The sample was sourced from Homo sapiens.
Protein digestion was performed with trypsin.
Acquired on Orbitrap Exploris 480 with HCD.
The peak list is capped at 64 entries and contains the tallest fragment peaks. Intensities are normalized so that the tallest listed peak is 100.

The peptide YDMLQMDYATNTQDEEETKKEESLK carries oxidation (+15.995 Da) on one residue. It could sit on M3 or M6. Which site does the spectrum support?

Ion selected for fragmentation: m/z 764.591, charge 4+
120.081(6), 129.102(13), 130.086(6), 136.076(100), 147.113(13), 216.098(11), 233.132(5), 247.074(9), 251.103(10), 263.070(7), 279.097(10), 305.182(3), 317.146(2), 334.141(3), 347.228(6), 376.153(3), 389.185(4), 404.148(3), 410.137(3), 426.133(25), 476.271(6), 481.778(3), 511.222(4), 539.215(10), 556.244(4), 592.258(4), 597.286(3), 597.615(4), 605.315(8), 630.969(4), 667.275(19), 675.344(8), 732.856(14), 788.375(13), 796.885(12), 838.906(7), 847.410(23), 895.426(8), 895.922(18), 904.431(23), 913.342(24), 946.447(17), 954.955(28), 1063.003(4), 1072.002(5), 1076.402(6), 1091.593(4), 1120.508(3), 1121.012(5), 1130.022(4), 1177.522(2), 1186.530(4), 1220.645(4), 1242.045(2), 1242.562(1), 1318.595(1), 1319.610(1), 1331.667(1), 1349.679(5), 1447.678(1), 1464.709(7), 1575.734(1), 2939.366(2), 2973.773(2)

The assignment to M3 agrees with b3 at 426.133, b4 at 539.215 and b5 at 667.275, while the assignment to M6 does not. M3 bears the modification, and the peptide is YDM[Oxidation]LQMDYATNTQDEEETKKEESLK.

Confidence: 0.99
Identified fragments: 147.113 (y1), 347.228 (y3), 476.271 (y4), 605.315 (y5), 481.778 (y8^2), 1091.593 (y9), 1220.645 (y10), 1349.679 (y11), 675.344 (y11^2), 1464.709 (y12), 732.856 (y12^2), 796.885 (y13^2), 847.410 (y14^2), 904.431 (y15^2), 954.955 (y16^2), 1072.002 (y18^2), 279.097 (b2), 426.133 (b3), 539.215 (b4), 667.275 (b5), 913.342 (b7), 1076.402 (b8), 129.102 (y1-18), 130.086 (y1-17), 1331.667 (y11-18), 1447.678 (y12-17), 1575.734 (y13-17), 788.375 (y13-17^2), 895.426 (y15-18^2), 895.922 (y15-17^2), 946.447 (y16-17^2), 1063.003 (y18-18^2), 1120.508 (y19-18^2), 1121.012 (y19-17^2), 1186.530 (y20-17^2), 251.103 (a2), 511.222 (a4), 216.098 (int(TN)), 247.074 (int(MD)), 263.070 (int(DM[Oxidation])), 317.146 (int(TNT)), 376.153 (int(DM[Oxidation]L)), 389.185 (int(M[Oxidation]LQ)), 410.137 (int(MDY)), 136.076 (imm Y)